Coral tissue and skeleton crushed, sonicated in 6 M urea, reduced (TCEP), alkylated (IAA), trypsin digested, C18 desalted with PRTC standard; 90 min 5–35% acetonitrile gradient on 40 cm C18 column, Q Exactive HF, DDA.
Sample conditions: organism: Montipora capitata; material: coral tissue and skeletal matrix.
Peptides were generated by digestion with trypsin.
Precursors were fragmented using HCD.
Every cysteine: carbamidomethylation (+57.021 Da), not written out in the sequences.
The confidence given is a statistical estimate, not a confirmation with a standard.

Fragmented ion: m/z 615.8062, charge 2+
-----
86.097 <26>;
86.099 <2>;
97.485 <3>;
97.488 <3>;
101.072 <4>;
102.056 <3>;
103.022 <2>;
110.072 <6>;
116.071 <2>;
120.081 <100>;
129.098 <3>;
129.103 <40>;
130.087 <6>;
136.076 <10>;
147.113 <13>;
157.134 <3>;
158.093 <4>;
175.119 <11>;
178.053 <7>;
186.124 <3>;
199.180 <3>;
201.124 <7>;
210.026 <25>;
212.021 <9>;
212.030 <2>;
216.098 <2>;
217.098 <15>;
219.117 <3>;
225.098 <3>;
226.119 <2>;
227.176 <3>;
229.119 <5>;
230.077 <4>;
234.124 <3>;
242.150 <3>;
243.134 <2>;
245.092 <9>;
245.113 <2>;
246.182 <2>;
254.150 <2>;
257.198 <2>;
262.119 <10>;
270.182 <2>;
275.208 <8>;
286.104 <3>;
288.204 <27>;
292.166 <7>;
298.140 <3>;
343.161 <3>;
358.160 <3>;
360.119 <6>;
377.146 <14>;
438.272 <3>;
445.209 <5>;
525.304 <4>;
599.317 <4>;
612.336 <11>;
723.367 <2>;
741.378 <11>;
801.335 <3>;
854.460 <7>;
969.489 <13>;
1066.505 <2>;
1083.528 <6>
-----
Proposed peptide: FNDLESSYKK [confident]
Mods: none; Chemical formula: C55H83N13O19; Calculated mass: 1229.5928 Da; Error: +4.1 ppm; Matched intensity: 65%; Backbone bonds with an ion: 9 of 9; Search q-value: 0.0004; Residues whose order the peaks leave open: none
Peak labels:
| m/z | ion |
|---|---|
| 86.097 | L/I immonium |
| 102.056 | E immonium |
| 120.081 | F immonium |
| 129.103 | y(1)-H2O |
| 130.087 | y(1)-NH3 |
| 136.076 | Y immonium |
| 147.113 | y(1) |
| 201.124 | internal DL-CO |
| 229.119 | internal DL |
| 230.077 | internal ND |
| 234.124 | a(2) |
| 243.134 | internal LE |
| 245.092 | b(2)-NH3 |
| 257.198 | y(2)-H2O |
| 262.119 | b(2) |
| 275.208 | y(2) |
| 292.166 | internal YK |
| 343.161 | internal NDL |
| 358.160 | internal DLE |
| 360.119 | b(3)-NH3 |
| 377.146 | b(3) |
| 438.272 | y(3) |
| 525.304 | y(4) |
| 612.336 | y(5) |
| 723.367 | y(6)-H2O |
| 741.378 | y(6) |
| 854.460 | y(7) |
| 969.489 | y(8) |
| 1083.528 | y(9) |